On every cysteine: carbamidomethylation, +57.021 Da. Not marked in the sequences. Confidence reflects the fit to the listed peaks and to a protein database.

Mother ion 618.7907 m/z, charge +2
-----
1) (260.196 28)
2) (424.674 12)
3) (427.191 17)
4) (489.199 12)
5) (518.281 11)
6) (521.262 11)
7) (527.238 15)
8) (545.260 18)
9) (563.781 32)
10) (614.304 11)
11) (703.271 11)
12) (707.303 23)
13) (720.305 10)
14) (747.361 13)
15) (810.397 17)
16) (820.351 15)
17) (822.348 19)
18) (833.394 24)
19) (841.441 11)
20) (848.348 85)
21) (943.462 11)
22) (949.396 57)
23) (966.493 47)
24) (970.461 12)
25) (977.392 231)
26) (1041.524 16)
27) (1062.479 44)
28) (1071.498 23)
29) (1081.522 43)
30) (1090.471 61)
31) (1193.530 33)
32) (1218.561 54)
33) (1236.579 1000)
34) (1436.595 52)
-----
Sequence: [Delta:H(2)C(2)]-EDRYEEEIK (likely)
Precursor neutral mass: 1235.567 Da
Identified fragments: 260.196 -> y2, 424.674 -> b6++, 427.191 -> b3, 489.199 -> b7++, 518.281 -> y4, 810.397 -> y6, 820.351 -> a6, 848.348 -> b6, 949.396 -> a7, 966.493 -> y7, 977.392 -> b7, 1062.479 -> a8, 1081.522 -> y8, 1090.471 -> b8, 1236.579 -> precursor

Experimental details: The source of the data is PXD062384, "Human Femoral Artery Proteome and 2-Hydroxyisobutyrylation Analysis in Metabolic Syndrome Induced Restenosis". The sample material stems from Homo sapiens. Digest: trypsin. Instrument: timsTOF Pro. Fragments with a clear isotope pattern were recalculated as singly charged ions.